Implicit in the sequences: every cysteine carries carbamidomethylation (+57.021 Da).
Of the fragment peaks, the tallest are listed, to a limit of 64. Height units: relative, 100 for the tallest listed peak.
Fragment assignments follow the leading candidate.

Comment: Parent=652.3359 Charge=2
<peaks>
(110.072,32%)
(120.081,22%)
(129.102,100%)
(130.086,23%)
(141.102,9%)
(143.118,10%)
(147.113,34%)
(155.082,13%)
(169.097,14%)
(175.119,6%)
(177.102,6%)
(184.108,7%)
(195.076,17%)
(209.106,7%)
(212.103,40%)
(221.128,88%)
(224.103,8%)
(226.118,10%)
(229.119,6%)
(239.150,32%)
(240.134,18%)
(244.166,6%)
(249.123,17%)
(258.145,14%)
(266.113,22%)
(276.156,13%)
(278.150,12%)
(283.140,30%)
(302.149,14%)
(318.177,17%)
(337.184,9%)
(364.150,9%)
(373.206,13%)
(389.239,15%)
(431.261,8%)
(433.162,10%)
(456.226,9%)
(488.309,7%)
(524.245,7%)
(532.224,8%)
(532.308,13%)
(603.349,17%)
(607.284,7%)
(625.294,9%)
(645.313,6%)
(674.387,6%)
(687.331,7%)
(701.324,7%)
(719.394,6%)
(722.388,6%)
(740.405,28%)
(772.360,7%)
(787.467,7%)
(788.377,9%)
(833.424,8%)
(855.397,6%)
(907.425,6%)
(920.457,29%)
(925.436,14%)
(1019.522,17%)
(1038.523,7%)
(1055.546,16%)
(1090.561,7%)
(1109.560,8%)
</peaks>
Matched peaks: {"110.072": "imm. H", "120.081": "imm. F", "129.102": "y1-H2O", "130.086": "y1-NH3", "147.113": "y1", "221.128": "a2", "249.123": "b2", "318.177": "y3", "364.150": "b3", "431.261": "y4", "532.308": "y5", "603.349": "y6", "701.324": "b6", "722.388": "y7-H2O", "740.405": "y7", "772.360": "b7", "855.397": "b8-H2O", "1038.523": "y10-NH3", "1055.546": "y10"}
Top hit: TFDSLHATIGNK (very high, 99%)
Molecular formula: C57H90N16O19
Calculated monoisotopic mass: 1302.6568 Da

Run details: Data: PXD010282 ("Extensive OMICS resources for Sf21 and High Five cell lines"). Species listed for the study: Spodoptera frugiperda and Trichoplusia ni. Protease for the digest: trypsin. Where isotope peaks gave a fragment's charge, it was converted to its singly charged m/z.